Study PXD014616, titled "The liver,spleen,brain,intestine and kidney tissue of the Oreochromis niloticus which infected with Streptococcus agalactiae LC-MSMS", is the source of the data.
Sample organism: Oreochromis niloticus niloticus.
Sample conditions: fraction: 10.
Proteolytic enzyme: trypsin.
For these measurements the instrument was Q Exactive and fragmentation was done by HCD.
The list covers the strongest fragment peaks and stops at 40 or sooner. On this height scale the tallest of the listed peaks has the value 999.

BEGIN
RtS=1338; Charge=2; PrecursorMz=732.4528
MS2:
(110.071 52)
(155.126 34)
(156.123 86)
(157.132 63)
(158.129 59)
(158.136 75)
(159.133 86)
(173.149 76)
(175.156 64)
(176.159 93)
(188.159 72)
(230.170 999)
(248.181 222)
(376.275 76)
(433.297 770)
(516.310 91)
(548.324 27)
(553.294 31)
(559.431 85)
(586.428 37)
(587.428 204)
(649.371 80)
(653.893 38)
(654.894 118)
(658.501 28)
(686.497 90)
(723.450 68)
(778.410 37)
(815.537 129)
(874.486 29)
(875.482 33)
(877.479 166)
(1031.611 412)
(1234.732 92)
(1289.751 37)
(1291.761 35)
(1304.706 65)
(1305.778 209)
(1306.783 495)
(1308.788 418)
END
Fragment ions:
* 376.28 = y1
* 433.30 = y2
* 548.32 = y3
* 649.37 = y4
* 778.41 = y5
* 877.48 = y6
* 587.43 = b1
* 686.50 = b2
* 815.54 = b3
* 1031.61 = b5
* 516.31 = b5²⁺
* 559.43 = a1
* 658.50 = a2
* 723.45 = precursor-H2O²⁺
* 230.17 = intact tag
Peptide matches: {"[+229.1629]-K[+229.1629]VETDGK[+229.1629]": "near certain"}
Modifications: a TMT 6/10/11-plex tag on the N-terminus, a TMT 6/10/11-plex tag on K1 and a TMT 6/10/11-plex tag on K7 | Calculated monoisotopic mass: 1462.8964 Da | Error: -3.6 ppm | Share of listed intensity explained: 55% | Backbone bonds with an ion: 6 of 6 | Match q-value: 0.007 | Organism: Oreochromis niloticus | Residues the ladder does not order: none